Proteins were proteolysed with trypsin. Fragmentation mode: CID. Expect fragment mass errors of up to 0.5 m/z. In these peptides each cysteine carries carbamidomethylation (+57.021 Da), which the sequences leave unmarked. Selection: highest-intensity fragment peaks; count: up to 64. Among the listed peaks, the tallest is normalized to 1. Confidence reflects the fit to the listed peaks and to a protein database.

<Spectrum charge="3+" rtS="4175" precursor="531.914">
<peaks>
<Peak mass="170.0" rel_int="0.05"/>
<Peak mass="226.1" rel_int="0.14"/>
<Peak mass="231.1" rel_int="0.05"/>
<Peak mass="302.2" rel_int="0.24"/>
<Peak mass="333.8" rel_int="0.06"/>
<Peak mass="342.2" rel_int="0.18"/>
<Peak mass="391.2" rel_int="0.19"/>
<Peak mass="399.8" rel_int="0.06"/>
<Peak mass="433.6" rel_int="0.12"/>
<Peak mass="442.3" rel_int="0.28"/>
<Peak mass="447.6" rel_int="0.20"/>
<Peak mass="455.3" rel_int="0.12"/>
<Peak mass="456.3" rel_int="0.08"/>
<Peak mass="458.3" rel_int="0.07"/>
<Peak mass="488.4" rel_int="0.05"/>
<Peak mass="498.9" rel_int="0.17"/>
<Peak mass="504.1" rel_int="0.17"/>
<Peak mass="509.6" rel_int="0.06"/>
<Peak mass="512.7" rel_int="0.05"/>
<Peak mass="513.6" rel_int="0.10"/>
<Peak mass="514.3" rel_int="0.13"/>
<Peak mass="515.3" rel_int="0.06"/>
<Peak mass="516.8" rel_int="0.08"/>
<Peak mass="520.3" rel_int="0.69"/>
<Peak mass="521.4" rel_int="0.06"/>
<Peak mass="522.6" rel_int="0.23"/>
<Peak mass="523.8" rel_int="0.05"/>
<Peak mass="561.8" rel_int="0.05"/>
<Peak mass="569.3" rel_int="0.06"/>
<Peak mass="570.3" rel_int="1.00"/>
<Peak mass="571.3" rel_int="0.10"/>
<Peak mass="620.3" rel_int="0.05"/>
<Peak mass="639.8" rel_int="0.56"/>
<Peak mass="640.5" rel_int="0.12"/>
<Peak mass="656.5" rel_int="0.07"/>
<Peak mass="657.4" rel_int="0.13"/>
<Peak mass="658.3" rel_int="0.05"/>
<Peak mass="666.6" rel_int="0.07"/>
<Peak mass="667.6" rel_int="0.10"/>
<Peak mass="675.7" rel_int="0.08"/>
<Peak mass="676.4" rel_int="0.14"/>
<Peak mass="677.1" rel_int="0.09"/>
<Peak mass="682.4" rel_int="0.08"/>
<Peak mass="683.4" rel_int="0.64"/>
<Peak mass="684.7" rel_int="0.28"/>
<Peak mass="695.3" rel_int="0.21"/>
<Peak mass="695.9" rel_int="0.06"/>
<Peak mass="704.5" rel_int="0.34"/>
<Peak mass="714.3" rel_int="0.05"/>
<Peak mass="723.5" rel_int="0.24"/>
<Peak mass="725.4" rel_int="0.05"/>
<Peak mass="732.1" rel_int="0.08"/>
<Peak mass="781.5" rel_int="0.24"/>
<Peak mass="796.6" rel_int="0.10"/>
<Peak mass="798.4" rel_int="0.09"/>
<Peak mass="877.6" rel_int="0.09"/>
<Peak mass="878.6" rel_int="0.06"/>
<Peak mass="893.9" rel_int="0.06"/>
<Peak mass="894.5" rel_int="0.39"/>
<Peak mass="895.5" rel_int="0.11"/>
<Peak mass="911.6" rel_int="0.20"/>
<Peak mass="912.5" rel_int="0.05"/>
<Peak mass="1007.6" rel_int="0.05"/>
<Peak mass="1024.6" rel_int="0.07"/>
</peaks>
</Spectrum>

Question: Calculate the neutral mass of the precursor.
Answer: Computed: 1592.720 Da. Method: (m/z − 1.00728) × 3.

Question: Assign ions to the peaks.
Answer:
570.3 → y5
683.4 → y6
639.8 → y11++
894.5 → y8-NH3
704.5 → y12++
911.6 → y8
342.2 → b5++ or y6++
226.1 → y2
455.3 → y4
895.5 → y8-NH3 M+1
796.6 → y7
571.3 → y5 M+1
798.4 → b6
1024.6 → b8
399.8 → b6++
912.5 → y8 M+1

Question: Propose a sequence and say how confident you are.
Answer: WETHEDILDNDAK[+8.0142], confident

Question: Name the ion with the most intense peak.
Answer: That peak, m/z 570.3, is y5: the last 5 residues (DNDAK), charge 1+.

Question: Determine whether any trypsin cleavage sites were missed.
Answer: There are none.

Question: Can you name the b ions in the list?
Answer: b6 and b8.